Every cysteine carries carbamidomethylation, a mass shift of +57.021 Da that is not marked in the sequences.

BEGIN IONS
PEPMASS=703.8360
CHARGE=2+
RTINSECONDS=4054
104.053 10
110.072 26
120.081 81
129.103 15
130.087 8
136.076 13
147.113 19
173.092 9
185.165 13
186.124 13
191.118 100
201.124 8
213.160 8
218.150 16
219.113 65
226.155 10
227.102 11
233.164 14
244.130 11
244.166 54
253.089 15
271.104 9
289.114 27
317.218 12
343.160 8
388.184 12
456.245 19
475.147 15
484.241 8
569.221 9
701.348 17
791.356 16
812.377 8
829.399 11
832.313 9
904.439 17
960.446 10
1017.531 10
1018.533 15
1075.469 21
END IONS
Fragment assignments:
147.11	y1
244.17	y2
701.35	y6
829.40	y7
960.45	y8
1075.47	y9
219.11	b2
129.10	y1-H2O
130.09	y1-NH3
226.16	y2-H2O
812.38	y7-NH3
191.12	a2
343.16	DNL internal
104.05	immonium M
120.08	immonium F
Top hit: AFLDMQDDNLPK, probability 99%
Modifications: none
Elemental formula: C61H95N15O21S
Calculated monoisotopic mass: 1405.6548 Da
Explained intensity: 57%
Measured neutral mass: 1405.657 Da
Residues whose order the peaks leave open: A1-F2, D7-L10

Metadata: Protease for the digest: trypsin. Which instrument and fragmentation? Q Exactive HF and HCD.